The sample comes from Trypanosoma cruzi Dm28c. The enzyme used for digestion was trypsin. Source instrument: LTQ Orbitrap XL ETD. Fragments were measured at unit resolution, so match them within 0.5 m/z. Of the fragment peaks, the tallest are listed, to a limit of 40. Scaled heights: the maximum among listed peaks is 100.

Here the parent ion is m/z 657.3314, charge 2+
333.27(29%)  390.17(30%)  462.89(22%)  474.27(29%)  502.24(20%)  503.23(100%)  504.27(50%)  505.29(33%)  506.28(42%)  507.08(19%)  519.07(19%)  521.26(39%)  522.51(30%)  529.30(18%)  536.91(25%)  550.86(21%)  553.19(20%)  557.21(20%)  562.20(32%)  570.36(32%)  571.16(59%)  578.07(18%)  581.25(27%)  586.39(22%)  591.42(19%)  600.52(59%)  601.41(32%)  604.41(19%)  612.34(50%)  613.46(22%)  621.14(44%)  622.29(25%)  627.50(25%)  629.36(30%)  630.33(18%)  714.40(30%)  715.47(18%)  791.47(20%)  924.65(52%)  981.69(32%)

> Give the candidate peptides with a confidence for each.
[Acetyl]-MESPINPAVWK
Posterior probability: 0.99

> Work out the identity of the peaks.
333.27 y2, 390.17 b3, 462.89 y8(2+), 503.23 y4, 506.28 y9(2+), 571.16 y10(2+), 600.52 y5, 714.40 b6 or y6, 924.65 y8, 981.69 b9

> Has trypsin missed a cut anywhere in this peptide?
There are none.

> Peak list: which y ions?
y2, y4, y5, y8, y9 and y10.

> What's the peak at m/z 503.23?
At m/z 503.23: y4, corresponding to the last 4 residues (AVWK), charge 1+.

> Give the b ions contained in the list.
b3 and b9.